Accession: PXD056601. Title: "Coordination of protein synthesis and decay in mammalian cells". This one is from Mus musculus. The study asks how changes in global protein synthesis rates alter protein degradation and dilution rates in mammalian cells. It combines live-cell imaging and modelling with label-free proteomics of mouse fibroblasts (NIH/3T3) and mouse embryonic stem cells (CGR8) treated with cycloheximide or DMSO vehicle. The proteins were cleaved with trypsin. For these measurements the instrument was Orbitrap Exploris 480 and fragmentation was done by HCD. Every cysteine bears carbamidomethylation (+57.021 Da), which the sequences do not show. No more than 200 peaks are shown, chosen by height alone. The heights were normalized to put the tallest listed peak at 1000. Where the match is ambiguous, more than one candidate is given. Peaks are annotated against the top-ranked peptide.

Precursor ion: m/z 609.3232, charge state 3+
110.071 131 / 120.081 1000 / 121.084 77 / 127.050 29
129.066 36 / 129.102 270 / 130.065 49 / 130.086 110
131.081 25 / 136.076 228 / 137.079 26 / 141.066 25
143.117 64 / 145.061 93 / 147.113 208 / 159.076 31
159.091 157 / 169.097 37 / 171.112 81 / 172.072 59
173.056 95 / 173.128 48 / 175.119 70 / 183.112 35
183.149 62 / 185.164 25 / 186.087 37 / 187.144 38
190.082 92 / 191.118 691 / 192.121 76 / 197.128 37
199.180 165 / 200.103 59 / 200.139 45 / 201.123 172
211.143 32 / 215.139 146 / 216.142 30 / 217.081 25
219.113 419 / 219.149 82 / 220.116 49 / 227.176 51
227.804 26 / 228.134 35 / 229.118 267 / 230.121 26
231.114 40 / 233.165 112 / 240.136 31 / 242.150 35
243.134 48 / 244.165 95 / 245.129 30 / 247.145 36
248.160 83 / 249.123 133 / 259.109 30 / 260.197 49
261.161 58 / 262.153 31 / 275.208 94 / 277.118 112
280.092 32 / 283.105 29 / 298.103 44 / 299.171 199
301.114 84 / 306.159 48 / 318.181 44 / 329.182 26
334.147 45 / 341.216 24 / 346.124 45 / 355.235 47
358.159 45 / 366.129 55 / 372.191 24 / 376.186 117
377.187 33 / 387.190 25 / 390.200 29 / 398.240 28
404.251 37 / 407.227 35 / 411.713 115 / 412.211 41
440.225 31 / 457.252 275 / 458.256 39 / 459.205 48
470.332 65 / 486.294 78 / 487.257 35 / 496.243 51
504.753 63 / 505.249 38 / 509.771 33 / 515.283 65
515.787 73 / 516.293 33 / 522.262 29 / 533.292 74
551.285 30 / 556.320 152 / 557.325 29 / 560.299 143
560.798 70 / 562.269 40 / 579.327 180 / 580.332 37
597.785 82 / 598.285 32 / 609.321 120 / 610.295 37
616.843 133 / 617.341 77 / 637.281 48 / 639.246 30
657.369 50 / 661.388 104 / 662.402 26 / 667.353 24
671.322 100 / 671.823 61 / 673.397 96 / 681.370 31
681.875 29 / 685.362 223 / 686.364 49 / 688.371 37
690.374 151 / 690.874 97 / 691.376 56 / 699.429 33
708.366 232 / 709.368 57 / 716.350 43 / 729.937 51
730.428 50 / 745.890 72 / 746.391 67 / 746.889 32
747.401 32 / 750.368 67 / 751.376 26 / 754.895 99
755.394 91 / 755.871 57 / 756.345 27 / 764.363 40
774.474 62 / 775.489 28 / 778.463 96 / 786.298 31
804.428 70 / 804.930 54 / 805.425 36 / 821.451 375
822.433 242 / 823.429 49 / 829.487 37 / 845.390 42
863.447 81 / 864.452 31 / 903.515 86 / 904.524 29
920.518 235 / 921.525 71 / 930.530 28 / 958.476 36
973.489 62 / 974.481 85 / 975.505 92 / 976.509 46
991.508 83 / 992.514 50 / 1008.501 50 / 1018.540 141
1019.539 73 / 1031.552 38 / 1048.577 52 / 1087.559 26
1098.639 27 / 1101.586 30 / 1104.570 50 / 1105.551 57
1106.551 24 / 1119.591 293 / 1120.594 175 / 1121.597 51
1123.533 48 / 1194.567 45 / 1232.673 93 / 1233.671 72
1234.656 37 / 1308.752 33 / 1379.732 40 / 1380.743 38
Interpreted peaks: 120.08 [immonium F] | 121.08 [immonium F isotope] | 129.10 [y1-H2O] | 130.09 [y1-NH3] | 147.11 [y1] | 191.12 [a2] | 192.12 [a2 isotope] | 219.11 [b2] | 220.12 [b2 isotope] | 275.21 [y2] | 318.18 [b3] | 346.12 [int(TDE)] | 358.16 [int(DEI)] | 372.19 [int(EFL-H2O)] | 376.19 [int(FVE)] | 377.19 [int(FVE) isotope] | 387.19 [int(KEE)] | 390.20 [int(EFL)] | 404.25 [y3] | 459.21 [int(LTDE)] | 509.77 [y8^2+] | 515.28 [y4-H2O] | 533.29 [y4] | 560.30 [y9^2+] | 560.80 [y9^2+ isotope] | 609.32 [parent^3+] | 616.84 [y10^2+] | 617.34 [y10^2+ isotope] | 661.39 [y5] | 681.37 [y11-H2O^2+] | 681.88 [y11-H2O^2+ isotope] | 690.37 [y11^2+] | 690.87 [y11^2+ isotope] | 691.38 [y11^2+ 2nd isotope] | 745.89 [y12-H2O^2+] | 746.39 [y12-H2O^2+ isotope] | 746.89 [y12-H2O^2+ 2nd isotope] | 754.90 [y12^2+] | 755.39 [y12^2+ isotope] | 774.47 [y6] | 804.43 [y13^2+] | 804.93 [y13^2+ isotope] | 805.43 [y13^2+ 2nd isotope] | 903.52 [y7] | 904.52 [y7 isotope] | 1018.54 [y8] | 1019.54 [y8 isotope] | 1101.59 [y9-H2O] | 1119.59 [y9] | 1120.59 [y9 isotope] | 1121.60 [y9 2nd isotope] | 1232.67 [y10] | 1233.67 [y10 isotope] | 1379.73 [y11] | 1380.74 [y11 isotope]
Match: AFVEFLTDEIKEEKK (confidence 0.99)
Modified residues: none
Chemical formula: C84H132N18O27
Monoisotopic mass: 1824.9509 Da
Backbone bonds with an ion: 13 of 14
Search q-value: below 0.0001
Protein: Complement component 1 Q subcomponent-binding protein, mitochondrial (C1qbp, O35658)
Residues whose order the peaks leave open: A1-F2
Looks chimeric with: DGQWFADWHEVPQGR (3+, m/z 609.94): 173.06 [b2] | 175.12 [y1] | 301.11 [b3] | 457.25 [y4] | 556.32 [y5] | 685.36 [y6] | 1008.50 [y8] | 1123.53 [y9] | 1194.57 [y10]